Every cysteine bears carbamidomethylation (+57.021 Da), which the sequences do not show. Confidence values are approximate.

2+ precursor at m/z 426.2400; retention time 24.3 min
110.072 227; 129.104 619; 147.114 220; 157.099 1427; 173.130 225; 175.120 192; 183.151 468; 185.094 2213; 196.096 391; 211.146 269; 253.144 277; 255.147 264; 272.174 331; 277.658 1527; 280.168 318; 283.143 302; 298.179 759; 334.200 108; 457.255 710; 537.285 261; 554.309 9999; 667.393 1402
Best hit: SPLPGQPR
Estimated probability: 90%
Could also be: none found
PTMs: none | Chemical formula: C37H62N12O11 | Theoretical neutral mass: 850.4661 Da | Precursor error: -0.8 ppm | Matched intensity: 91% | Protein match: CHD1 helical C-terminal domain containing protein 1 (CHCT1, Q86WR6) | Residues: 194-201 | Species: Homo sapiens | Measured neutral mass: 850.465 Da
Marked peaks:
y1 175.120
y2 272.174
y4 457.255
y5 554.309
y5^2 277.658
y6 667.393
y6^2 334.200
b2 185.094
b3 298.179
y2-NH3 255.147
y5-NH3 537.285
b3-H2O 280.168
a2 157.099
int(PL-CO) 183.151
int(PL) 211.146
int(PGQ) 283.143

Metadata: The sample was sourced from Homo sapiens. Tandem mass spectra were obtained by HCD.